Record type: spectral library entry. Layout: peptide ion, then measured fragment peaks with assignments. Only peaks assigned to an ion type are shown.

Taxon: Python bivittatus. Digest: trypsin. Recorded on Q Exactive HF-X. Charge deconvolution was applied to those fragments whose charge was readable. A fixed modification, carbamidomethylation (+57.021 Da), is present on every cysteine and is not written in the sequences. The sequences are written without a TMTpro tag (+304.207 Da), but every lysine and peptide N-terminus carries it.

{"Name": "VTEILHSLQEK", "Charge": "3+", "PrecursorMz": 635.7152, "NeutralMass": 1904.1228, "mz": [110.0717, 173.1284, 197.1033, 201.1237, 207.0878, 213.0871, 223.1552, 225.0983, 231.0974, 251.1503, 305.2145, 320.1720, 338.1826, 344.1819, 345.7082, 376.2881, 404.2830, 451.3200, 466.2417, 487.3207, 505.3306, 562.3533, 579.8438, 580.3629, 606.3785, 616.3638, 690.4114, 691.3950, 708.4213, 719.4629, 747.4575, 821.5056, 832.5457, 860.5417, 890.5274, 891.5159, 908.5380, 969.6048, 997.6003, 1027.5825, 1045.5964, 1056.6375, 1066.6217, 1084.6320, 1158.6808, 1179.7074, 1197.7188, 1325.7736, 1454.8167], "intensity": [100.0, 2.7, 1.8, 1.5, 3.3, 1.4, 2.7, 12.2, 1.2, 3.9, 8.3, 2.3, 4.2, 1.5, 1.9, 3.9, 12.9, 29.3, 1.3, 1.2, 5.4, 3.6, 1.1, 26.1, 2.9, 2.1, 4.6, 10.3, 24.8, 7.3, 69.6, 21.7, 4.7, 75.8, 2.8, 1.3, 34.0, 5.8, 25.2, 8.1, 24.8, 5.1, 27.5, 22.8, 4.3, 7.8, 2.3, 6.2, 3.2], "annotation": ["immonium H", "internal SL-CO", "internal HS-CO", "internal SL", "internal HS-H2O", "internal TE-H2O", "internal LH-CO", "internal HS", "internal TE", "internal LH", "cleaved tag", "internal LHS-H2O", "internal LHS", "internal TEI", "y(3)-H2O^2+", "a(1)", "b(1)", "y(1)", "internal HSLQ", "b(2)-H2O", "b(2)", "y(2)-H2O", "y(7)^2+", "y(2)", "a(3)", "b(3)-H2O", "y(3)-H2O", "y(3)-NH3", "y(3)", "a(4)", "b(4)", "y(4)", "a(5)", "b(5)", "y(5)-H2O", "y(5)-NH3", "y(5)", "a(6)", "b(6)", "y(6)-H2O", "y(6)", "a(7)", "b(7)-H2O", "b(7)", "y(7)", "b(8)-H2O", "b(8)", "b(9)", "b(10)"]}
Probability: 0.99

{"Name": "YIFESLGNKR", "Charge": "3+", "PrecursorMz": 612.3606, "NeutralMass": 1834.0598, "mz": [112.0873, 120.0810, 136.0757, 158.0924, 175.1190, 305.2145, 440.2831, 468.2780, 489.8047, 581.3621, 590.3967, 607.4210, 627.8599, 728.4310, 761.4609, 778.4844, 857.4732, 926.4945, 944.5032, 978.6014, 1107.6440, 1254.7133, 1367.7983, 1835.0668], "intensity": [2.9, 8.3, 48.1, 2.4, 20.3, 14.6, 4.4, 17.1, 9.6, 14.4, 2.6, 5.3, 2.2, 9.1, 4.4, 4.5, 8.5, 3.8, 5.7, 7.7, 6.1, 13.5, 14.2, 100.0], "annotation": ["immonium R-NH3", "immonium F", "immonium Y", "y(1)-NH3", "y(1)", "cleaved tag", "a(1)", "b(1)", "y(6)^2+", "b(2)", "y(2)-NH3", "y(2)", "y(8)^2+", "b(3)", "y(4)-NH3", "y(4)", "b(4)", "b(5)-H2O", "b(5)", "y(6)", "y(7)", "y(8)", "y(9)", "precursor"]}
Probability: 0.99

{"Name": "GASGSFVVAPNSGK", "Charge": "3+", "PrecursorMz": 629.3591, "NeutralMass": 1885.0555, "mz": [120.0810, 141.1021, 169.0968, 184.1080, 199.1440, 202.0823, 212.1029, 299.1347, 305.2142, 346.2066, 362.2356, 394.7330, 405.2776, 433.2729, 451.3198, 508.3413, 520.3046, 577.3263, 577.3627, 595.3732, 636.3641, 646.3480, 664.3584, 692.3889, 709.4163, 783.4324, 789.4401, 793.4158, 806.4691, 811.4268, 877.5059, 882.4998, 910.4952, 976.5724, 981.5674, 1009.5638, 1080.6003], "intensity": [58.6, 3.4, 1.7, 4.6, 1.9, 2.8, 18.2, 5.1, 13.4, 2.3, 3.0, 4.5, 2.2, 23.1, 39.7, 22.5, 5.1, 5.2, 2.6, 30.6, 3.5, 48.7, 47.6, 7.4, 22.2, 15.4, 16.1, 28.5, 82.7, 100.0, 13.5, 8.4, 59.7, 2.7, 2.2, 17.1, 9.2], "annotation": ["immonium F", "internal AP-CO", "internal AP", "internal PN-CO", "internal VV", "internal NS", "internal PN", "internal PNS", "cleaved tag", "y(4)-H2O^2+", "b(1)", "y(5)-H2O^2+", "a(2)", "b(2)", "y(1)", "y(2)", "b(3)", "b(4)", "y(3)-H2O", "y(3)", "a(5)", "b(5)-H2O", "b(5)", "y(4)-NH3", "y(4)", "a(6)", "y(5)-NH3", "b(6)-H2O", "y(5)", "b(6)", "y(6)", "a(7)", "b(7)", "y(7)", "a(8)", "b(8)", "b(9)"]}
Probability: 0.99